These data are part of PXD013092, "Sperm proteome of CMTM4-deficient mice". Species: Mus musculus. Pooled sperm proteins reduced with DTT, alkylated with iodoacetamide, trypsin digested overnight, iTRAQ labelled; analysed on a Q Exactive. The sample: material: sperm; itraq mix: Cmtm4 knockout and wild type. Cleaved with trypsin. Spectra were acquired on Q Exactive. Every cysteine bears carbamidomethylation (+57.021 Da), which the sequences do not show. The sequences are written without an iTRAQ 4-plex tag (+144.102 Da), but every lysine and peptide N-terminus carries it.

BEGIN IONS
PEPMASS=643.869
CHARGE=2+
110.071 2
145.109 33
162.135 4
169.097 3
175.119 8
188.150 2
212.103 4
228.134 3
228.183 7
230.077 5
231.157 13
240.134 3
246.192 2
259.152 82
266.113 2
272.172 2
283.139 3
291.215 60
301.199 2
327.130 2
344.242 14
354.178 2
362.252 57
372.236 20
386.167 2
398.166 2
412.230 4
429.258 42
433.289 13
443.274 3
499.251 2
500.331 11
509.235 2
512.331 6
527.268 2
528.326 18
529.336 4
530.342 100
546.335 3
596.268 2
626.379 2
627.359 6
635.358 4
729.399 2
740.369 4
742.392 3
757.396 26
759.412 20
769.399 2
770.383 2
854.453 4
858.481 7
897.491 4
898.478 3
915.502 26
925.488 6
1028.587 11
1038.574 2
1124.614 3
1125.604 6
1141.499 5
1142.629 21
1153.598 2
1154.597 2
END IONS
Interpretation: NIGVDNPAAK (secure)
Calculated mass: 1285.7234 Da
Matched intensity: 86%
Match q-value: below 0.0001
Taxon: Mus musculus
Peak labels: 145.109 (whole tag), 169.097 (internal PA), 212.103 (internal NP), 230.077 (internal DN), 231.157 (a_1), 240.134 (internal PAA), 259.152 (b_1), 283.139 (internal NPA), 291.215 (y_1), 327.130 (internal DNP), 344.242 (a_2), 354.178 (internal NPAA), 362.252 (y_2), 372.236 (b_2), 386.167 (internal GVDN), 398.166 (internal DNPA), 412.230 (b_3-17), 429.258 (b_3), 433.289 (y_3), 500.331 (a_4), 512.331 (y_4-18), 528.326 (b_4), 530.342 (y_4), 627.359 (y_5-17), 635.358 (precursor-17(2+)), 729.399 (a_6), 740.369 (b_6-17), 742.392 (y_6-17), 757.396 (b_6), 759.412 (y_6), 854.453 (b_7), 858.481 (y_7), 897.491 (y_8-18), 898.478 (y_8-17), 915.502 (y_8), 925.488 (b_8), 1028.587 (y_9)